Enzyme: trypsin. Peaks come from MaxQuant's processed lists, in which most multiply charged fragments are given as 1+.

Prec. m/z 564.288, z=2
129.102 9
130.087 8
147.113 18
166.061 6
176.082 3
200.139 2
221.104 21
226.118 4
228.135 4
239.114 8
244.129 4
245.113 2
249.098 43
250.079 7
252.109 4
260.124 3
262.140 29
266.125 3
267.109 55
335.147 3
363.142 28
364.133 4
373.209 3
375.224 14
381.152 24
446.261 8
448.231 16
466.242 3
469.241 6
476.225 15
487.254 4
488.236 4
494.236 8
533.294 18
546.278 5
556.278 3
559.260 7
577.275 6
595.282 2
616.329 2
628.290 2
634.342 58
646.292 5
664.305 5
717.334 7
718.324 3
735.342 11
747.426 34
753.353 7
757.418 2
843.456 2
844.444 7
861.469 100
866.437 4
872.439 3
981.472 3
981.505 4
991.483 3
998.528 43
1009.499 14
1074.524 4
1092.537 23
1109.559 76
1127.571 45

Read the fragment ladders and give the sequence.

Taking the precursor at m/z 564.288 with its charge of 2+, we get a neutral mass of 1126.561 Da.

Starting from water plus a proton (19.018), the y series reads from the C-terminus:
y1 147.113: +128.095 = K
y2 262.140: +115.027 = D
y3 375.224: +113.084 = L/I
y4 446.261: +71.037 = A
y5 533.294: +87.033 = S
y6 634.342: +101.048 = T
y7 747.426: +113.084 = L/I
y8 861.469: +114.043 = N
y9 998.528: +137.059 = H
Remainder from the last y ion to MH+: 129.04 = E

b series, N-terminal end first, starting from the mass of a proton (1.007):
b2 267.109: +266.102 = perhaps E + H (order unknown)
b3 381.152: +114.043 = N
b4 494.236: +113.084 = L/I
b5 595.282: +101.046 = T
b7 753.353: +158.071 = perhaps A + S, or G + T (order unknown)
b8 866.437: +113.084 = L/I
b9 981.472: +115.035 = D
Difference between MH+ less water and the last b ion: 128.09 = K

Spectrum assigned to EHNITSALDK (calc. 1126.562 Da). These steps cannot tell L from I.

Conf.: 99%
Peak assignments: y1 +K 147.113, y2 +D 262.140, y3 +L 375.224, y4 +A 446.261, y5 +S 533.294, y6 +T 634.342, y7 +I 747.426, y8 +N 861.469, y9 +H 998.528, b2 +EH 267.109, b3 +N 381.152, b4 +I 494.236, b5 +T 595.282, b7 +SA 753.353, b8 +L 866.437, b9 +D 981.472, y1-H2O 129.102, y1-NH3 130.087, y2-H2O 244.129, y2-NH3 245.113, y6-H2O 616.329, y8-H2O 843.456, y8-NH3 844.444, y9-NH3 981.505, b2-H2O 249.098, b3-H2O 363.142, b4-H2O 476.225, b5-H2O 577.275, b6-H2O 664.305, b7-H2O 735.342, a2 239.114, a4 466.242, precursor 1127.571, int. NI-CO 200.139, int. NI 228.135, int. HN 252.109, int. TSA 260.124, int. ITSA 373.209